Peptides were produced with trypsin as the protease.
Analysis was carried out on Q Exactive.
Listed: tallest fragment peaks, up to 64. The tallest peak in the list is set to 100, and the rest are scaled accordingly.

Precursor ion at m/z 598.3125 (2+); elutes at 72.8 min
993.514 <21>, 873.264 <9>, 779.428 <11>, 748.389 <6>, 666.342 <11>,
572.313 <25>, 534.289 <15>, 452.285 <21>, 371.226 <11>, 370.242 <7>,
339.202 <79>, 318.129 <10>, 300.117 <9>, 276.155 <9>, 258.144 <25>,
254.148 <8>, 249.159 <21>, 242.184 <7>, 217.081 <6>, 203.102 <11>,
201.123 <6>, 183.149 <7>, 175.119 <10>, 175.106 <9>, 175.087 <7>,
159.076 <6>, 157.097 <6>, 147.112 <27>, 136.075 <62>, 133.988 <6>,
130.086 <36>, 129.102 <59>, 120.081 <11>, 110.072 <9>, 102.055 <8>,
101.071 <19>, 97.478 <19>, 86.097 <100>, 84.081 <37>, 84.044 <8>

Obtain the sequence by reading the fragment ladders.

In neutral form, the 2+ precursor at m/z 598.3125 has a mass of 1194.610 Da.

In the y series, reading runs from the C-terminus and begins at water plus a proton (19.018):
y1 147.112: +128.094 = K
y2 276.155: +129.043 = E
y? 666.342: +390.187 = unidentified residues
y? 779.428: +113.086 = L/I
y? 993.514: +214.086 = possibly D + V
Taking the last y ion from MH+ leaves 202.10 = tentatively T + T

b series from the N-terminal end, starting value H+ (1.007):
b2 203.102: +202.095 = possibly A + M, or T + T
b3 318.129: +115.027 = D

Given the precursor mass, the b ion at 318.129 and the y ion at 779.428 break bonds that are 99.07 apart: V

Partial sequence: [gap 202.095]DVL[gap 390.187]EK. Leu and Ile weigh the same, so both are written L.

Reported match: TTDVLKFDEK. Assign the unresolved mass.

- TT: calculated 202.095, observed 202.095
- KFD: calculated 390.190, observed 390.187
Its calculated mass is 1194.613 Da, and the precursor gives 1194.610.

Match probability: 0.99
Assigned peaks:
imm. E-H2O	84.04
imm. K-NH3	84.08
imm. L/I	86.10
imm. E	102.06
imm. F	120.08
y1-H2O+	129.10
y1-NH3+	130.09
y1+	147.11
a2+	175.11
b2+	203.10
y2-H2O+	258.14
y2+	276.16
b3-H2O+	300.12
b3+	318.13
y5+	666.34
y6+	779.43
y8+	993.51